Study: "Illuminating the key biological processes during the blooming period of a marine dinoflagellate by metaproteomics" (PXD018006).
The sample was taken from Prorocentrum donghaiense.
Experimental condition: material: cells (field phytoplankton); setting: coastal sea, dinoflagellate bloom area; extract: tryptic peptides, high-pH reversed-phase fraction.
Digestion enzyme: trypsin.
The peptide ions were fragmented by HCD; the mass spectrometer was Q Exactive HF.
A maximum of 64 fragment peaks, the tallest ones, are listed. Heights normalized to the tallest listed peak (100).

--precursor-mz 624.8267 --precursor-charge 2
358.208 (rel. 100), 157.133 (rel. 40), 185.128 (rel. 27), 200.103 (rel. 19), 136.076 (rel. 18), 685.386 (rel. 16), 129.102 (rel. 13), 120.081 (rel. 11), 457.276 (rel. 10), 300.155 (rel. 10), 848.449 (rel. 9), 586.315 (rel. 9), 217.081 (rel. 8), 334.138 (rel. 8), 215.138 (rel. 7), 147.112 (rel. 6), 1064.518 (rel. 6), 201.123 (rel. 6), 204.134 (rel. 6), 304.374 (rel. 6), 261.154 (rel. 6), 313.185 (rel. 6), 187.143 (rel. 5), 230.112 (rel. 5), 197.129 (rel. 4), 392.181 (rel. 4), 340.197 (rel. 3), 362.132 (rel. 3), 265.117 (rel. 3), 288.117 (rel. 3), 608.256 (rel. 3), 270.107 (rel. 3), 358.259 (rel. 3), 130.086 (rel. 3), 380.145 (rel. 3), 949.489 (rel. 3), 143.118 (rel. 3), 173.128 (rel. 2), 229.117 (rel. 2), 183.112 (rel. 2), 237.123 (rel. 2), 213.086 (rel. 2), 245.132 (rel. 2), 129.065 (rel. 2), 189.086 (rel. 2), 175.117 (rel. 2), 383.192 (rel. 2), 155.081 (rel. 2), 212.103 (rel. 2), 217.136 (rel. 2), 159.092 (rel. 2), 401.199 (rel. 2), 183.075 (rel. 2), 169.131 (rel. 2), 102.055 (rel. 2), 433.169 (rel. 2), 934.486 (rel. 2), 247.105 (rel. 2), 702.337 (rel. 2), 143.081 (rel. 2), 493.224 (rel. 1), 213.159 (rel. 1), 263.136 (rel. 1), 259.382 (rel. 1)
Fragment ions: 358.21 y4; 157.13 a2; 185.13 b2; 136.08 imm(Y); 685.39 y7; 129.10 y1-H2O; 457.28 y5; 300.16 b3; 848.45 y8; 586.32 y6; 217.08 internal DT; 147.11 y1; 1064.52 y10; 201.12 internal VE-CO; 204.13 y2; 261.15 y3; 197.13 internal VP; 392.18 internal YVE; 340.20 y4-H2O; 362.13 internal DTY-H2O; 265.12 internal TY; 288.12 internal ADT; 270.11 internal ADT-H2O; 130.09 y1-NH3; 380.15 internal DTY; 949.49 y9; 229.12 internal VE; 237.12 internal TY-CO; 189.09 internal DT-CO; 383.19 b4-H2O; 155.08 internal PG; 212.10 internal PGG; 401.20 b4; 169.13 internal VP-CO; 102.06 imm(E); 247.11 internal TY-H2O; 493.22 internal TYVE; 263.14 internal YV
Proposed sequence: LADTYVEVPGGK (99%)
Theoretical neutral mass: 1247.6398 Da; Precursor mass error: -0.7 ppm; Explained intensity: 77%; Bonds covered: 10 of 11; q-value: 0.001; Protein: Acetyl-CoA carboxylase (PCOR1329_LOCUS80210, A0ABN9XVH8); Position in protein: 197-208; Order not fixed by the main ion series: L1-A2